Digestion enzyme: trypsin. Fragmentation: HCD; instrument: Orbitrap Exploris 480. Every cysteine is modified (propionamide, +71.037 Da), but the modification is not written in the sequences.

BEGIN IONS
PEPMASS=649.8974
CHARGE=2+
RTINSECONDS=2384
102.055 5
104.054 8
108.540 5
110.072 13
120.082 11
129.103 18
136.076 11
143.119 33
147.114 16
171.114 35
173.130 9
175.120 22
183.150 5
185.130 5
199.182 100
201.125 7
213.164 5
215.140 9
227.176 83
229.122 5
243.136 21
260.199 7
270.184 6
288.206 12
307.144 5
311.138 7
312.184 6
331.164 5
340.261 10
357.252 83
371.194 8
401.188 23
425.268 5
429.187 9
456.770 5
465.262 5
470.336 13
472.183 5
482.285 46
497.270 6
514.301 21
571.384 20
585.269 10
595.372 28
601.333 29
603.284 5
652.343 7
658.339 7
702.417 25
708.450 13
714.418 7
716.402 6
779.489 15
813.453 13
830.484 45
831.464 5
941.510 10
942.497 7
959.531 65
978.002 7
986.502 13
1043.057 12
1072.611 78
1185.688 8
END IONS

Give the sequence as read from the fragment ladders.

Neutral precursor mass: 1297.780 Da, from m/z 649.8974 at charge 2+.

y ions in order from the C-terminus, measured from water plus a proton (19.018):
y1 147.114: +128.096 = K
y2 260.199: +113.085 = L/I
y3 357.252: +97.053 = P
y4 470.336: +113.084 = L/I
y5 571.384: +101.048 = T
y7 830.484: +259.100 = perhaps M + Q (order unknown)
y8 959.531: +129.047 = E
y9 1072.611: +113.080 = L/I
y10 1185.688: +113.077 = L/I
From the final y ion to the whole peptide (MH+): 113.10 = L/I

Here is the b series, read from the N-terminus and starting from a proton (1.007):
b2 227.176: +226.169 = maybe L/I + L/I
b3 340.261: +113.085 = L/I

What the steps support is LLLE{259.100}TLPLK; they leave the rest open. L is written for L/I.

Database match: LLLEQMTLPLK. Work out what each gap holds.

259.100: QM, 259.099 by calculation
Whole peptide: calculated 1297.768 Da, measured 1297.780.

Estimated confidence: very high, 99%
Assignments:
102.06,immonium E
104.05,immonium M
129.10,y1-H2O
147.11,y1
199.18,a2
215.14,int(TL)
227.18,b2
243.14,int(LE)
260.20,y2
340.26,b3
357.25,y3
371.19,int(LEQ)
470.34,y4
571.38,y5
813.45,y7-NH3
830.48,y7
941.51,y8-H2O
942.50,y8-NH3
959.53,y8
1072.61,y9
1185.69,y10